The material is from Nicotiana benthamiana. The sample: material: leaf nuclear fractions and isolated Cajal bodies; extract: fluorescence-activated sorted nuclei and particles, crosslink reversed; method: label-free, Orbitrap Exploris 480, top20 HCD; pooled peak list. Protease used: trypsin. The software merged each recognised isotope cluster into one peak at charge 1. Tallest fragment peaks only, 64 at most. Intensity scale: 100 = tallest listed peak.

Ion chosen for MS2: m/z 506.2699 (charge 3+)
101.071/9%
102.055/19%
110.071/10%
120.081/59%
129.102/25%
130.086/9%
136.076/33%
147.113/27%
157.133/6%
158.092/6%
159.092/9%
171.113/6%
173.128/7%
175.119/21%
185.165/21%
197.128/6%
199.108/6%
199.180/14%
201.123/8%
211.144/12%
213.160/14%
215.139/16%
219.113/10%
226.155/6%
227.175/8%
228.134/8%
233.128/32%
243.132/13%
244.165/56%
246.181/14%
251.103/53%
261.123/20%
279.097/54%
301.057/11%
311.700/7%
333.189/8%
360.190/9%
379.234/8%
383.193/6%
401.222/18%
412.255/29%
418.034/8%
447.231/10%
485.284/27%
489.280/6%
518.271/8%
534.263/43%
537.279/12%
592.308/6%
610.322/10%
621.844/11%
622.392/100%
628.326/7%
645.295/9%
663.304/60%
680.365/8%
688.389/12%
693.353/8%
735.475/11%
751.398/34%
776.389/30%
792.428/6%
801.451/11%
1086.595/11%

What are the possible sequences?
- ELVQSALLESNTGR	very strong, 99%

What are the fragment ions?
101.071 = immonium Q; 102.055 = a1+; 158.092 = y1-NH3+; 175.119 = y1+; 215.139 = a2+; 243.132 = b2+; 333.189 = y3+; 447.231 = y4+; 534.263 = y5+; 610.322 = b6-H2O+; 628.326 = b6+; 645.295 = y6-H2O+; 663.304 = y6+; 776.389 = y7+

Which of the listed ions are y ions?
y1, y3, y4, y5, y6 and y7.

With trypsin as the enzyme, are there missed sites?
None were missed.

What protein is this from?
Cell division cycle and apoptosis regulator protein 1 (LOC104220793, A0A1U7VYJ3, Nicotiana sylvestris), residues 1363 to 1376 (shared; other genes: 2).